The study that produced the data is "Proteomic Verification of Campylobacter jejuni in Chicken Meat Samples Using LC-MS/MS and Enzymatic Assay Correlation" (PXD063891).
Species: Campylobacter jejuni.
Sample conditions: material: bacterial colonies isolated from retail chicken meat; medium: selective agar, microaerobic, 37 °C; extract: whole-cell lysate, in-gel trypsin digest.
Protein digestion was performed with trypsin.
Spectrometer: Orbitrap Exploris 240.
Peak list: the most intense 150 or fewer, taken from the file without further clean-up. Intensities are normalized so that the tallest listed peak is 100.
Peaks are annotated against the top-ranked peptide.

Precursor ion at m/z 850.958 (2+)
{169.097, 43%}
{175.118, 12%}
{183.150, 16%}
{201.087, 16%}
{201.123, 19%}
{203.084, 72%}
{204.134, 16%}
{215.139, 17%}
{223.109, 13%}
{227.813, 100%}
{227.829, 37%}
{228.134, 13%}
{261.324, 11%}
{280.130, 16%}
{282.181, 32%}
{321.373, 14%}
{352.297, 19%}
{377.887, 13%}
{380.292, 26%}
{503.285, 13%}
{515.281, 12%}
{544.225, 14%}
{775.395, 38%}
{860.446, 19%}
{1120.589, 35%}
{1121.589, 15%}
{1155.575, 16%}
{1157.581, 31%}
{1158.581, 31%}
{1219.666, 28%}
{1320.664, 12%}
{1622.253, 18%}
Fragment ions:
* 1120.59 = y10
* 1219.67 = y11
* 860.45 = y8
* 201.09 = b2
* 204.13 = y2
* 280.13 = b3-H2O
* 1121.59 = y10 13C
* 503.29 = y5
Peptide: EAPAIVFIDEIDAIGK
Probability correct: 0.90
Modified residues: none
Chemical formula: C78H125N17O25
Calculated mass: 1699.9033 Da
Explained intensity: 20%
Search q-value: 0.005
Observed mass: 1699.901 Da
Order not fixed by the main ion series: E1-A2, P3-I5, F7-I8, D9-I11, D12-I14, G15-K16